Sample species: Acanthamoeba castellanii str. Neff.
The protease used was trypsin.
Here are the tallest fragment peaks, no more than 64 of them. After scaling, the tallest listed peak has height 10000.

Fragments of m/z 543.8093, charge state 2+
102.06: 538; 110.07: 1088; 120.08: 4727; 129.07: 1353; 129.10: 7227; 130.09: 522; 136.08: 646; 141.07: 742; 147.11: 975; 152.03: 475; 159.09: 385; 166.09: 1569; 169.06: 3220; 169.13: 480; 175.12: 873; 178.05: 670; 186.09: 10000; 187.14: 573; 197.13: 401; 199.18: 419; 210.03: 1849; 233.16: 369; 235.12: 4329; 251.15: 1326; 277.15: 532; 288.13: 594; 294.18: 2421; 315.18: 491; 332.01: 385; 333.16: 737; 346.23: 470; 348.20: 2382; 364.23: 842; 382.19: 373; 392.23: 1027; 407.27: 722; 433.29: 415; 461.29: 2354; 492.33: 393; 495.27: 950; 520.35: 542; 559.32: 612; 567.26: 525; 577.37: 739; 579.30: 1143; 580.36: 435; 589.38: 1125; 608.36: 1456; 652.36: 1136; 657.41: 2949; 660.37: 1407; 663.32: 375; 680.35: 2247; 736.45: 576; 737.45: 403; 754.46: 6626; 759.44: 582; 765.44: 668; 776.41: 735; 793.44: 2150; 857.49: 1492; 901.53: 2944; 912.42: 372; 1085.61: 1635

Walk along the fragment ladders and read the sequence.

A precursor at m/z 543.8093 with charge 2+ means a neutral mass of 1085.604 Da.

y ladder (C-terminus first), start = water + proton (19.018):
y1 166.09: +147.07 = F
y2 294.18: +128.09 = K
y3 407.27: +113.09 = L/I
y4 520.35: +113.08 = L/I
y5 657.41: +137.06 = H
y6 754.46: +97.05 = P
y7 901.53: +147.07 = F
Last y ion to whole peptide (MH+): 185.08 = maybe A + N, or G + Q; order not shown

Beginning at a proton (1.007), read the b ions from the N-terminus:
b2 186.09: +185.08 = maybe A + N, or G + Q; order not shown
b3 333.16: +147.07 = F
b5 567.26: +234.10 = maybe A + Y, or F + S, or H + P; order not shown
b6 680.35: +113.09 = L/I
b7 793.44: +113.09 = L/I
Last b -> MH+ - H2O (whole peptide): 275.16 = maybe F + K; order not shown

Result: [185.08 Da]FPHLLKF, incomplete where a mass is shown. Any L could be I.

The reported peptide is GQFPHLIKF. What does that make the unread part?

185.08 Da is GQ, whose residues add up to 185.080.
The peptide's calculated mass is 1085.602 Da.

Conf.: 0.99
Peak labels:
mz,ion
110.07,immonium H
120.08,immonium F
166.09,y1
169.06,b2-NH3
186.09,b2
235.12,internal PH
251.15,internal HL
277.15,y2-NH3
294.18,y2
333.16,b3
348.20,internal PHL
364.23,internal HLI
382.19,internal FPH
407.27,y3
461.29,internal PHLI
492.33,internal HLIK
495.27,internal FPHL
520.35,y4
567.26,b5
589.38,internal PHLIK
652.36,a6
657.41,y5
663.32,b6-NH3
680.35,b6
754.46,y6
765.44,a7
776.41,b7-NH3
793.44,b7
901.53,y7